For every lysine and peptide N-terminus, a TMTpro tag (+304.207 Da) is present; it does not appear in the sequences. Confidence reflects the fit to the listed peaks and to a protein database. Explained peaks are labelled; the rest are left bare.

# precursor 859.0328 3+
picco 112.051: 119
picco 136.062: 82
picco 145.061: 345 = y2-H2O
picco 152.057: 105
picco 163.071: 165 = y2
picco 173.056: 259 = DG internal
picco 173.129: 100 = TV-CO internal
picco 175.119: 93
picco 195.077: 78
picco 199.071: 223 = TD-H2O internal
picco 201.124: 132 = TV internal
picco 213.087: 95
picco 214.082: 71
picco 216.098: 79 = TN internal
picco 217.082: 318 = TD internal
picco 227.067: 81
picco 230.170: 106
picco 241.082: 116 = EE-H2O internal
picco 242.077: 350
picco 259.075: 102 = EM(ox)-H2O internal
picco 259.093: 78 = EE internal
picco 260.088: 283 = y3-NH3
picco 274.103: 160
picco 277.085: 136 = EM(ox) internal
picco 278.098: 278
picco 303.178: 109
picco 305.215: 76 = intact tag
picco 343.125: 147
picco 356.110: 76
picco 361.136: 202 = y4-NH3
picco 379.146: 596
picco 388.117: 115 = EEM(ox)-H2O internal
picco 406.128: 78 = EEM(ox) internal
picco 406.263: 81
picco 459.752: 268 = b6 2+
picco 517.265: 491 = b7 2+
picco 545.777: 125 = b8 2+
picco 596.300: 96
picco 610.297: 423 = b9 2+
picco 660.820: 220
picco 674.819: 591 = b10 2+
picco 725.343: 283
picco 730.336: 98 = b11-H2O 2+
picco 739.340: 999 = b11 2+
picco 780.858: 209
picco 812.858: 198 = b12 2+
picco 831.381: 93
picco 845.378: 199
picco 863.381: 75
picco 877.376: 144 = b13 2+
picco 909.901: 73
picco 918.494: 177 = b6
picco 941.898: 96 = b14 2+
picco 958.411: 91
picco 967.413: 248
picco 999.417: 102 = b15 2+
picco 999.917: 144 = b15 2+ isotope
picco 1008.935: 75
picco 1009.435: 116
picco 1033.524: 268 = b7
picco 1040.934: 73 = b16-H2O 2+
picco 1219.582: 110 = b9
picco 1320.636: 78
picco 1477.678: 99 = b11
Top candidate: RSGPTDDGEEEM(ox)EEDTVTNGS
Confidence: very strong
Also possible: none in contention
Molecular formula: C94[13C]7H160N26[15N]2O48S; Calculated monoisotopic mass: 2574.0836 Da; Protein: U2 small nuclear ribonucleoprotein A' (SNRPA1, P09661); Residues: 235-255

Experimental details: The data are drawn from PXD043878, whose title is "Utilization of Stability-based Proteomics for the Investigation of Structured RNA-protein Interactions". The sample was taken from Homo sapiens. The sample: strain: LNCaP; material: nuclear lysate. Digestion protease: trypsin. The fragmentation method was HCD, and the measurements were made on Orbitrap Exploris 480.